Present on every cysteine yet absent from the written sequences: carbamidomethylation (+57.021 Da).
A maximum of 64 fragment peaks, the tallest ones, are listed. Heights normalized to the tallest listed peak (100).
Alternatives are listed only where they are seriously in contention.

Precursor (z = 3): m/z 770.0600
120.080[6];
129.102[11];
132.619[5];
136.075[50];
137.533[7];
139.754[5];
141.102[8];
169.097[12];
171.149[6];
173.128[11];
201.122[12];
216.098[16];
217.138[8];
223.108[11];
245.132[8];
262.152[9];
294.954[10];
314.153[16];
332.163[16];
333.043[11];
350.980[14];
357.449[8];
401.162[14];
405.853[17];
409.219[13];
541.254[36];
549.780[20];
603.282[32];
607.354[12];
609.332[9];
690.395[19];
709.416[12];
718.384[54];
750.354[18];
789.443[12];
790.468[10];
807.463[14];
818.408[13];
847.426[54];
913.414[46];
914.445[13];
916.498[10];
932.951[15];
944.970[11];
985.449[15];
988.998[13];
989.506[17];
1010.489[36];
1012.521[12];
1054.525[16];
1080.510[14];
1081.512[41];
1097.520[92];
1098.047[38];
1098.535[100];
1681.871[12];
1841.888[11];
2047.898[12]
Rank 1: ISMINNPAKEISYENTQISR (very strong)
Modifications: none
Chemical formula: C98H162N28O34S
Monoisotopic mass: 2307.1529 Da
Precursor mass error: +2.3 ppm
Matched intensity: 46%
Cleavages seen: 10 of 19
From protein: UDP-glucose:glycoprotein glucosyltransferase 1 (UGGT1, Q9NYU2)
Position in protein: 793-812
Marked peaks:
1097.520	y9
847.426	y7
718.384	y6
136.075	Y immonium
1098.047	y19^2
1010.489	y8
549.780	b10^2
989.506	y17^2+i
1054.525	y18^2
332.163	b3
314.153	b3-H2O
216.098	int NT
818.408	y14^2
988.998	y17^2
169.097	int PA
201.122	b2
173.128	a2
262.152	y2
245.132	int MI
141.102	int PA-CO
217.138	int MI-CO

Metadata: Species sampled: Homo sapiens. Proteolysis: trypsin. Spectra were acquired by HCD fragmentation.